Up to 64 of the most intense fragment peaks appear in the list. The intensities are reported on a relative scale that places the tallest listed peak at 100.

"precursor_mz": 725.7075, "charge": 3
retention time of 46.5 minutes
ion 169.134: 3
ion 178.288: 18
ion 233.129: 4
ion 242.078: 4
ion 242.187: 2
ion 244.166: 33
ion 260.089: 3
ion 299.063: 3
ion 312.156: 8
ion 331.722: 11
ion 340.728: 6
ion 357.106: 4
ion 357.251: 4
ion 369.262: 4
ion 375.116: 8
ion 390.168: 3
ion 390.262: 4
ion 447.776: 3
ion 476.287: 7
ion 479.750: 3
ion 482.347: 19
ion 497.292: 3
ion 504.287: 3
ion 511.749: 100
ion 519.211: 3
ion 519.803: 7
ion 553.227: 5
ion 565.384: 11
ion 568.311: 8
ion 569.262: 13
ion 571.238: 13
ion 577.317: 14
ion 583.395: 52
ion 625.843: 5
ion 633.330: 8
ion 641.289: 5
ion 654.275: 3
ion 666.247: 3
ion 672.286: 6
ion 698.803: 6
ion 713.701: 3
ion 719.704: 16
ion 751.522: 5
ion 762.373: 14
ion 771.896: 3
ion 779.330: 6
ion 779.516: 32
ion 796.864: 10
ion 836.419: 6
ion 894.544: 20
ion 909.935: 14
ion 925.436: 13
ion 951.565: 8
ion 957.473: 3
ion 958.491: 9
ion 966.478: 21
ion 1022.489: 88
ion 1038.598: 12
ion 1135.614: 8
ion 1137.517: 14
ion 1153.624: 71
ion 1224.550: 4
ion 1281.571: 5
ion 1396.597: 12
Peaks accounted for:
| m/z | ion |
|---|---|
| 244.17 | y2 |
| 357.25 | y3 |
| 504.29 | y4 |
| 633.33 | y5 |
| 762.37 | y6 |
| 925.44 | y7 |
| 1022.49 | y8 |
| 511.75 | y8^2 |
| 1137.52 | y9 |
| 569.26 | y9^2 |
| 1224.55 | y10 |
| 1281.57 | y11 |
| 641.29 | y11^2 |
| 1396.60 | y12 |
| 698.80 | y12^2 |
| 796.86 | y14^2 |
| 369.26 | b3 |
| 482.35 | b4 |
| 583.40 | b5 |
| 340.73 | b6^2 |
| 779.52 | b7 |
| 390.26 | b7^2 |
| 894.54 | b8 |
| 447.78 | b8^2 |
| 951.57 | b9 |
| 476.29 | b9^2 |
| 1038.60 | b10 |
| 519.80 | b10^2 |
| 1153.62 | b11 |
| 577.32 | b11^2 |
| 625.84 | b12^2 |
| 771.90 | b14^2 |
| 836.42 | b15^2 |
| 909.94 | b16^2 |
| 966.48 | b17^2 |
| 958.49 | y8-CH4SO |
| 479.75 | y8-CH4SO^2 |
| 565.38 | b5-H2O |
| 331.72 | b6-H2O^2 |
| 1135.61 | b11-H2O |
| 568.31 | b11-H2O^2 |
| 957.47 | b17-H2O^2 |
| 751.52 | a7 |
| 719.70 | parent-H2O^3 |
| 242.08 | DGS-H2O internal |
| 260.09 | DGS internal |
| 312.16 | PVD internal |
| 375.12 | DGSD internal |
| 390.17 | PYE internal |
| 519.21 | PYEE internal |
| 571.24 | PVDGSD internal |
| 666.25 | PYEEM(ox) internal |
| 779.33 | PYEEM(ox)I internal |
Match: RLVITPVDGSDPYEEM(ox)IPK
Assignment confidence: 0.99
Mods: oxidation on M16 | Elemental formula: C96H155N23O32S | Calculated mass: 2174.0929 Da | Intensity explained: 93% | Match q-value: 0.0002 | Protein: DNA-directed RNA polymerase subunit beta' (rpoC, P0A8T8)

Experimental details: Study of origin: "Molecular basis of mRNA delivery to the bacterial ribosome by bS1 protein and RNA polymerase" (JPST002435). The sample under study is from Escherichia coli. Recorded for this sample: fraction: peptide SEC fraction 7. Proteolysis was carried out with trypsin. Note that the data were acquired on Orbitrap Fusion Lumos with HCD fragmentation.